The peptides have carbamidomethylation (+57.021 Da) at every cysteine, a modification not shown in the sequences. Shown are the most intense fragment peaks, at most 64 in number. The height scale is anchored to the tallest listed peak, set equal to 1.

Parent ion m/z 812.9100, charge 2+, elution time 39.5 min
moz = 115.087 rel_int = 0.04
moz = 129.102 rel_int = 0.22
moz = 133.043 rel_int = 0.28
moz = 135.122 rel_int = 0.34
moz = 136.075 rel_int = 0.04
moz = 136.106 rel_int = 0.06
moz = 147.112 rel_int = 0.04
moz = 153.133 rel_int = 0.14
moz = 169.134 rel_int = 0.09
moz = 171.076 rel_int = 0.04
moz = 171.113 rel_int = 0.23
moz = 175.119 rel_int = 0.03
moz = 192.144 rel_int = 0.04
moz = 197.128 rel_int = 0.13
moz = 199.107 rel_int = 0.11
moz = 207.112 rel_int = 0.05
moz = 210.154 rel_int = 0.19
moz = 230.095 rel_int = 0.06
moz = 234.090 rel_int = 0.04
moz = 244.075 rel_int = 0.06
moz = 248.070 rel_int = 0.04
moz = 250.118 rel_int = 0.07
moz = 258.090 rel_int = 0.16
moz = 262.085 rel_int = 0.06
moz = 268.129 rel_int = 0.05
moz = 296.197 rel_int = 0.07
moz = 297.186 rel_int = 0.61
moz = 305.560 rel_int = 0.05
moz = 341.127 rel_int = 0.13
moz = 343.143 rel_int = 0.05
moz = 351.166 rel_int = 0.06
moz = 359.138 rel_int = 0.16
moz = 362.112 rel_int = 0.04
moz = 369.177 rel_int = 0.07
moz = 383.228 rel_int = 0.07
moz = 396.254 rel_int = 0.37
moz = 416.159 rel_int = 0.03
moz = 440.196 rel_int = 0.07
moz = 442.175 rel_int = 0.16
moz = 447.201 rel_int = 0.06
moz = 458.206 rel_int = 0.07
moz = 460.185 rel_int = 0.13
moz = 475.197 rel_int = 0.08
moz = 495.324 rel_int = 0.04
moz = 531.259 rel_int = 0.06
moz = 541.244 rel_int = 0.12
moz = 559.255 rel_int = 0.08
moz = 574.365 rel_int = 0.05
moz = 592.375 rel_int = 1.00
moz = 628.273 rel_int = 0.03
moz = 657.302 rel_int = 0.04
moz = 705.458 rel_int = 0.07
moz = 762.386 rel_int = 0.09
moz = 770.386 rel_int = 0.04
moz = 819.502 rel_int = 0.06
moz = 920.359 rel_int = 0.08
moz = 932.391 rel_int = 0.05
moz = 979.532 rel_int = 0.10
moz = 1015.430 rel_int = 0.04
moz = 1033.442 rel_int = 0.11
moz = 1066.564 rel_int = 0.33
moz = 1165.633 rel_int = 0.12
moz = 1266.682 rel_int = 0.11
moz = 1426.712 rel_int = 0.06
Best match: TPCTVSCNIPVVSGK[Label:13C(6)]
Probability: 99%
Alternative assignments: none
Chemical formula: C61[13C]6H115N19O23S2; Calculated mass: 1623.8056 Da; Precursor mass error: -0.1 ppm; Precursor neutral mass: 1623.805 Da; Order not fixed by the main ion series: none
Ions assigned:
133.043 → immonium C(cam)
135.122 → y_1-H2O
136.106 → y_1-NH3
153.133 → y_1
169.134 → internal PV-CO
171.113 → a_2
192.144 → y_2-H2O
197.128 → internal PV
199.107 → b_2
210.154 → y_2
230.095 → internal PC-CO
234.090 → internal CT-CO
244.075 → internal CT-H2O
248.070 → internal SC
258.090 → internal PC
262.085 → internal CT
296.197 → internal PVV
297.186 → y_3
341.127 → b_3-H2O
359.138 → b_3
362.112 → internal SCN
383.228 → internal PVVS
396.254 → y_4
442.175 → b_4-H2O
458.206 → internal PCTV
460.185 → b_4
475.197 → internal SCNI
495.324 → y_5
531.259 → a_5
541.244 → b_5-H2O
559.255 → b_5
574.365 → y_6-H2O
592.375 → y_6
628.273 → b_6-H2O
705.458 → y_7
762.386 → y_14^2
819.502 → y_8
920.359 → b_8
979.532 → y_9
1015.430 → b_9-H2O
1033.442 → b_9
1066.564 → y_10
1165.633 → y_11
1266.682 → y_12
1426.712 → y_13

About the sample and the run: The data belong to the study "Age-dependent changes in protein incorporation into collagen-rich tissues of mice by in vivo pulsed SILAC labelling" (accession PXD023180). The sample derives from Mus musculus. Sample details: treatment: pulsed SILAC heavy lysine diet. Protease for the digest: trypsin. Ion dissociation was performed by HCD.